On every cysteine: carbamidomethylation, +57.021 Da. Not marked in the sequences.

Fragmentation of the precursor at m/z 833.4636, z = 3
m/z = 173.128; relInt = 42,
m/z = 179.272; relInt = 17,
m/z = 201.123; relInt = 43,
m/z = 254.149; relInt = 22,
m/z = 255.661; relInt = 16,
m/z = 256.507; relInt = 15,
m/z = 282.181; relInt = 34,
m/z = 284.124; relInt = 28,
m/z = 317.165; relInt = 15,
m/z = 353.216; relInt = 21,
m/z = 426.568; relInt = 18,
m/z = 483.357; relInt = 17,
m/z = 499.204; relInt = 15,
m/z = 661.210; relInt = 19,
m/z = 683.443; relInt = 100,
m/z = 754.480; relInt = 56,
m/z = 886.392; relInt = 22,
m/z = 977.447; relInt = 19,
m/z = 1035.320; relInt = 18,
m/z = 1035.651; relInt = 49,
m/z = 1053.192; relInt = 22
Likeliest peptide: SLIDSQYDLVLTDPAIAPGVVLAK
Reliability: 60%
Other candidates: none
Precursor neutral mass: 2497.369 Da
Ion assignments: 683.443 y7, 754.480 y8, 1035.651 y11, 201.123 b2, 173.128 a2, 254.149 internal PGV, 282.181 internal PAI, 284.124 internal DPA, 353.216 internal PAIA

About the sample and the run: Sample organism: Sparus aurata. The protease used was trypsin. For these measurements the instrument was Q Exactive.